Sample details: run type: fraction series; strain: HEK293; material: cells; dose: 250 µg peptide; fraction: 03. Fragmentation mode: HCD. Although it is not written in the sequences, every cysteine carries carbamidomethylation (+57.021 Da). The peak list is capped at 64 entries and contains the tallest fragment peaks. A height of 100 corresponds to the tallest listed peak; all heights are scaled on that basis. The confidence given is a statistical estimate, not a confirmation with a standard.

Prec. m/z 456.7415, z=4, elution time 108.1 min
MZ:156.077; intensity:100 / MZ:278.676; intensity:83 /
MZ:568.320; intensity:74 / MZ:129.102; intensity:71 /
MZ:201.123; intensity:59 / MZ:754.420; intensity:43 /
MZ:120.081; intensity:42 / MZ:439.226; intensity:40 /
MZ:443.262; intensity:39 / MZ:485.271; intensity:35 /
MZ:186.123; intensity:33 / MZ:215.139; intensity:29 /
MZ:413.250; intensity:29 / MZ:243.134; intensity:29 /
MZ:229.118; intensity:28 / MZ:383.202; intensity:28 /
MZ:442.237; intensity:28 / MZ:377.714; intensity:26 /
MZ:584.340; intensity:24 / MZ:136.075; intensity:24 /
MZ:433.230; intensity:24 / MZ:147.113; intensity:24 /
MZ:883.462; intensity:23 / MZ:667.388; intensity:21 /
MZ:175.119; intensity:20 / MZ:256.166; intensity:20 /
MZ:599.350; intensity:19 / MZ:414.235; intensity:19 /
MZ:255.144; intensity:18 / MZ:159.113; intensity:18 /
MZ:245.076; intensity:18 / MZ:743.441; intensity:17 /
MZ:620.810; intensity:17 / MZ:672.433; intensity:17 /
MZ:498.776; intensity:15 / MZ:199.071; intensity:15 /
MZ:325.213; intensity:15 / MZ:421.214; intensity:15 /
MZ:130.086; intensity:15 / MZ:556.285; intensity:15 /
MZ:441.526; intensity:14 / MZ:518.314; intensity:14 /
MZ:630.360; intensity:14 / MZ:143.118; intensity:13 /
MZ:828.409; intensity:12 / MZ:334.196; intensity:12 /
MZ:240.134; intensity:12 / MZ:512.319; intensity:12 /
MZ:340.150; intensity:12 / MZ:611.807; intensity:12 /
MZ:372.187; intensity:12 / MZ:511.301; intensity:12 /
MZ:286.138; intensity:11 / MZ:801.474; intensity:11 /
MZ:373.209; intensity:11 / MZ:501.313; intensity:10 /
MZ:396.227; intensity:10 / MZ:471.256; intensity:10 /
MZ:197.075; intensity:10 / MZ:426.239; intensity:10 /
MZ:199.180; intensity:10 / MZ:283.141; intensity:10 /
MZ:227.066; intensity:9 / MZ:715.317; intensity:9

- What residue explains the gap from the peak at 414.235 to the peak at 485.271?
  The separation is 71.036, consistent with alanine (A) at residue mass 71.037.

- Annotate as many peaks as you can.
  [(156.077, "y1 +H"), (255.144, "y2 +V"), (383.202, "y4 +GA"), (511.301, "y5 +K"), (568.320, "y6 +G"), (667.388, "y7 +V"), (334.196, "y7 2+"), (754.420, "y8 +S"), (377.714, "y8 2+"), (883.462, "y9 +E"), (442.237, "y9 2+"), (498.776, "y10 2+ +L"), (556.285, "y11 2+ +D"), (620.810, "y12 2+ +E"), (414.235, "b4"), (485.271, "b5 +A"), (584.340, "b6 +V"), (828.409, "b8 +ED"), (433.230, "y9-H2O 2+"), (611.807, "y12-H2O 2+"), (396.227, "b4-H2O"), (143.118, "a2"), (286.138, "int. DAV"), (372.187, "int. GKDA")]

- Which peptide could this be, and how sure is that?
  1. LGKDAVEDLESVGKGAVH	near certain